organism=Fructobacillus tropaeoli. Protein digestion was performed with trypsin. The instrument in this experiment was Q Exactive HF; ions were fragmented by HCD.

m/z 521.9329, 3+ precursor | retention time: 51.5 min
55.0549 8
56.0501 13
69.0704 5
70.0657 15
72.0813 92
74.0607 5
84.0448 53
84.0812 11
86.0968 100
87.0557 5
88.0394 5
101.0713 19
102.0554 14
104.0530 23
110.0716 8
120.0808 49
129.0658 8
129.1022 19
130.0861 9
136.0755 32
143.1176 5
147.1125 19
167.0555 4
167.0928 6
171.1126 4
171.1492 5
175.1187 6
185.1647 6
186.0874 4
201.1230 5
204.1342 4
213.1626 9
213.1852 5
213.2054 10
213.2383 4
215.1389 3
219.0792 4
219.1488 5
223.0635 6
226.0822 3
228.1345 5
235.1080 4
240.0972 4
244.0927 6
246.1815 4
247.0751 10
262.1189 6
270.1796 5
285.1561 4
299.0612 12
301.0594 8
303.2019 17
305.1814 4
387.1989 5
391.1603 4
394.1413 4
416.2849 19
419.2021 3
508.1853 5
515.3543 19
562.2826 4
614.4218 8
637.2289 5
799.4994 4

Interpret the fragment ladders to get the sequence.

Precursor m/z 521.9329 at 3+ works out to 1562.777 Da neutral mass.

Starting from water plus a proton (19.018), the y series reads from the C-terminus:
y1 147.1125: +128.0947 = K
y2 246.1815: +99.0690 = V
y3 303.2019: +57.0204 = G
y4 416.2849: +113.0830 = L/I
y5 515.3543: +99.0694 = V
y6 614.4218: +99.0675 = V
y? 799.4994: +185.0776 = a gap consistent with A + N, or G + Q
End of the y ladder to MH+: 764.28 = an unassigned stretch

The b series is read from the N-terminus and starts from a proton (1.007):
b2 247.0751: +246.0678 = a gap consistent with D + M
b3 394.1413: +147.0662 = F
b4 508.1853: +114.0440 = N
b5 637.2289: +129.0436 = E

Across the two ladders, b 637.2289 to the complement of y 799.4994: 128.06 = Q

Reading, N- to C-terminus: <gap 246.0678>FNEQ<gap 185.0776>VVLGVK (unresolved stretches are given as masses). L = Leu or Ile.

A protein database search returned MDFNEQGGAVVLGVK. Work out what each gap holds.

246.0678: MD, 246.067 by calculation
185.0776: GGA, 185.080 by calculation
Total: 1562.776 Da calculated, 1562.777 Da from the precursor.

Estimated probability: 0.99
What each peak is: 86.0968: immonium L/I; 72.0813: immonium V; 84.0448: immonium E-H2O; 120.0808: immonium F; 104.0530: immonium M; 101.0713: immonium Q; 129.1022: y1-H2O; 147.1125: y1; 416.2849: y4; 515.3543: y5; 303.2019: y3; 102.0554: immonium E; 84.0812: immonium K-NH3; 247.0751: b2; 130.0861: y1-NH3; 129.0658: int(GA); 614.4218: y6; 262.1189: int(FN); 244.0927: int(NE); 143.1176: int(AV-CO); 74.0607: y1²⁺; 87.0557: immonium N; 228.1345: int(GAV); 270.1796: int(AVV); 88.0394: immonium D; 508.1853: b4; 637.2289: b5; 171.1126: int(AV); 394.1413: b3; 186.0874: int(QG); 391.1603: int(FNE); 219.0792: a2; 246.1815: y2; 799.4994: y9; 285.1561: int(GGAV); 226.0822: int(NE-H2O)